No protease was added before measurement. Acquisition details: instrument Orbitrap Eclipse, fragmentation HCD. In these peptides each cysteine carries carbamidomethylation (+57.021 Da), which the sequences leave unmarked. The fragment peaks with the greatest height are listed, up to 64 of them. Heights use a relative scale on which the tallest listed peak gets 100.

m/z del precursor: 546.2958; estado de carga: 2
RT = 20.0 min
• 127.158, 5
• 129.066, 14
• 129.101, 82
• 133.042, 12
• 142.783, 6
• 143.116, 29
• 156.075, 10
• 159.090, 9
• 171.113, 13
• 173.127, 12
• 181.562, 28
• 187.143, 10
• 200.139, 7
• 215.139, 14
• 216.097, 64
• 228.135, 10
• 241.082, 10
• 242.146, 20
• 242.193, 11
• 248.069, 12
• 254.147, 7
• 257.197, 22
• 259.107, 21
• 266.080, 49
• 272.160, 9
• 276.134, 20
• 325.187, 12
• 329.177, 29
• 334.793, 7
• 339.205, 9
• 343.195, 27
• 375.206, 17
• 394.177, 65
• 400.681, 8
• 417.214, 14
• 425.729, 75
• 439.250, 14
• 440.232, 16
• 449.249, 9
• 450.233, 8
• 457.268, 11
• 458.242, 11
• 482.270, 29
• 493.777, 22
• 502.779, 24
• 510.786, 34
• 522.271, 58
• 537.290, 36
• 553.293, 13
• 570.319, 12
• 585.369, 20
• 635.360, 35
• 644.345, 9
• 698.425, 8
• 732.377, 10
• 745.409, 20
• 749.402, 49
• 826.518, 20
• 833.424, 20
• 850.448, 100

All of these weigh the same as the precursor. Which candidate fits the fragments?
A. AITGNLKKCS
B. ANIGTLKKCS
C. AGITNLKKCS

C (AGITNLKKCS).

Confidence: 0.99
Ion assignments:
mz,ion
129.066,b2
133.042,Imm-C(cam)
171.113,int(GI)
187.143,int(IT-CO)
200.139,int(NL-CO)
215.139,int(IT)
216.097,int(TN)
228.135,int(NL)
242.146,b3
248.069,y2-H2O
257.197,int(KK)
266.080,y2
272.160,int(GIT)
325.187,b4-H2O
343.195,b4
375.206,y6^2
394.177,y3
417.214,y7-NH3^2
425.729,y7^2
482.270,y8^2
493.777,b9^2
510.786,y9^2
522.271,y4
537.290,precursor-H2O^2
553.293,b6-NH3
570.319,b6
635.360,y5
698.425,b7
732.377,y6-NH3
749.402,y6
826.518,b8
833.424,y7-NH3
850.448,y7